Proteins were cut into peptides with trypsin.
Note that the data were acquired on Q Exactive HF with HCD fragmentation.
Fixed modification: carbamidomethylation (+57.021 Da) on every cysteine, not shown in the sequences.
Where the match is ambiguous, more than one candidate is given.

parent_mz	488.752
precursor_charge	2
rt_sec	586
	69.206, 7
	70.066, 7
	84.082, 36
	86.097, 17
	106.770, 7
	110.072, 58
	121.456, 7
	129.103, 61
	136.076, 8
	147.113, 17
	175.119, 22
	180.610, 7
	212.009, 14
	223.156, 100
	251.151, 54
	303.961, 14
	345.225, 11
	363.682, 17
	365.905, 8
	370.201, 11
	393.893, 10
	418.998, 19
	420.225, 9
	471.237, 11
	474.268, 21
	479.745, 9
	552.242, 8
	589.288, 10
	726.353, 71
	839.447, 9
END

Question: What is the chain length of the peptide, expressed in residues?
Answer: The peptide is 8 residues long.

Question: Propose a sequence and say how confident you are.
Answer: HIHDEGLR - 0.99

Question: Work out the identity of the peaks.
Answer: 175.119 is y1, 345.225 is y3, 474.268 is y4, 589.288 is y5, 726.353 is y6, 363.682 is y6++, 839.447 is y7, 420.225 is y7++, 251.151 is b2, 370.201 is b3-H2O, 223.156 is a2, 479.745 is prec-H2O++, 86.097 is L/I immonium, 110.072 is H immonium